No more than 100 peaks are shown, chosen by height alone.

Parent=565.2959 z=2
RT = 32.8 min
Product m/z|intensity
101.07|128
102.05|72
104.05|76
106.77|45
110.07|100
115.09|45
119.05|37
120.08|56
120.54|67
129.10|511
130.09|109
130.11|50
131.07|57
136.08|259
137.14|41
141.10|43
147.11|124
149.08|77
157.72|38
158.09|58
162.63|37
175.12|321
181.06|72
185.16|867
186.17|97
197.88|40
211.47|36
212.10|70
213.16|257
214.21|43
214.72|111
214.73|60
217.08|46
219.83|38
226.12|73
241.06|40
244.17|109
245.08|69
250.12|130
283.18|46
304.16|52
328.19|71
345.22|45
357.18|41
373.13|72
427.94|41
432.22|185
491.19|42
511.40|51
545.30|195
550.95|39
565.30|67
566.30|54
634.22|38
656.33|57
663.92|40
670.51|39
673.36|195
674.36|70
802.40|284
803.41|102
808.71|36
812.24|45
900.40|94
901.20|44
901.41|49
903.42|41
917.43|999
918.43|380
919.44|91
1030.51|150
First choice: VLDEQIQER [0.99]
Mods: none; Intensity explained: 60%; Cleavages seen: 8 of 8; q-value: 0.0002; Source protein: Centrosomal protein of 57 kDa (Cep57, Q8CEE0); Location: 107-115; Species: Mus musculus; Precursor neutral mass: 1128.577 Da; Residues the ladder does not order: none
Marked peaks: 917.43 (y7) | 185.16 (a2) | 918.43 (y7 M+1) | 175.12 (y1) | 802.40 (y6) | 213.16 (b2) | 673.36 (y5) | 545.30 (y4) | 432.22 (y3) | 1030.51 (y8) | 101.07 (imm. Q) | 803.41 (y6 M+1) | 186.17 (a2 M+1) | 900.40 (y7-NH3) | 919.44 (y7 M+2) | 373.13 (DEQ internal) | 102.05 (imm. E) | 328.19 (b3) | 674.36 (y5 M+1) | 245.08 (DE internal) | 158.09 (y1-NH3) | 656.33 (y5-NH3) | 304.16 (y2) | 901.41 (y7-NH3 M+1) | 217.08 (DE-CO internal)

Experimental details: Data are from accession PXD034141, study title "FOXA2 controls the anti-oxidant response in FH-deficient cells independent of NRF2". Sample organism: Mus musculus. Sample details: strain: Fh1-/- clone 1 cell line; material: cells; genotype: Fh1 knockout; time: 48 hours culture; extract: RIME immunoprecipitation, on-bead tryptic digest. Peptides were produced with trypsin as the protease. Spectra were recorded on Q Exactive HF using HCD fragmentation.